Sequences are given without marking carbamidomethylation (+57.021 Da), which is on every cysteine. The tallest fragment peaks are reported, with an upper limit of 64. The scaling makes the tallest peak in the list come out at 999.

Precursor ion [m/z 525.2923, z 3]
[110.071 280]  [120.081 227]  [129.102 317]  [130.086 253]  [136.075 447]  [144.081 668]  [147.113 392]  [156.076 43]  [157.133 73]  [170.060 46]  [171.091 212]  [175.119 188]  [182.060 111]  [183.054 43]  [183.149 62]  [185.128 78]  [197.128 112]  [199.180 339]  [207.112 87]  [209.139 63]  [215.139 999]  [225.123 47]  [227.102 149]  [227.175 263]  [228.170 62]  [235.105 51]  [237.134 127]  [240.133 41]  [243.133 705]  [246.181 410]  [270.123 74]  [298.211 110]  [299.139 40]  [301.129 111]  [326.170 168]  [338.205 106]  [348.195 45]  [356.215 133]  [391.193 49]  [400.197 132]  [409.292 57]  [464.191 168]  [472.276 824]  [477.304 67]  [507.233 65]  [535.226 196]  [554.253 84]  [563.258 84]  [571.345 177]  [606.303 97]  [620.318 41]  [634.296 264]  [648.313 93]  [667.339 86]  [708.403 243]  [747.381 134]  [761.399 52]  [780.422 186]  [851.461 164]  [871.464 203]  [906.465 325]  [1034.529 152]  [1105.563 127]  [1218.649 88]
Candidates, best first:
  IELLAYYHVPEVK: confident, 99%
Elemental formula: C76H116N16O20
Precursor error: -0.1 ppm
Neutral mass: 1572.855 Da
Annotation: 147.113 y1 | 246.181 y2 | 472.276 y4 | 571.345 y5 | 708.403 y6 | 871.464 y7 | 1034.529 y8 | 1105.563 y9 | 1218.649 y10 | 243.133 b2 | 356.215 b3 | 129.102 y1-H2O | 130.086 y1-NH3 | 228.170 y2-H2O | 225.123 b2-H2O | 338.205 b3-H2O | 215.139 a2 | 157.133 internal LA-CO | 185.128 internal LA | 197.128 internal VP | 199.180 internal LL-CO | 207.112 internal AY-CO | 209.139 internal HV-CO | 227.102 internal PE | 227.175 internal LL | 235.105 internal AY | 237.134 internal HV | 298.211 internal LLA | 301.129 internal YH | 326.170 internal VPE | 400.197 internal YHV | 464.191 internal YYH | 535.226 internal AYYH | 563.258 internal YYHV | 110.071 H immonium | 136.075 Y immonium

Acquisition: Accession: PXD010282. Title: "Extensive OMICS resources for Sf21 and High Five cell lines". The study covers Spodoptera frugiperda and Trichoplusia ni. Conditions of this sample: strain: Sf21; material: cells; extract: tryptic peptides, high pH reversed-phase prefractionated; method: MaxQuant Andromeda peak list, HCD FTMS. Peptides were produced with trypsin as the protease. These are deconvoluted peaks, so an ion of higher charge, the precursor included, can appear at its 1+ m/z.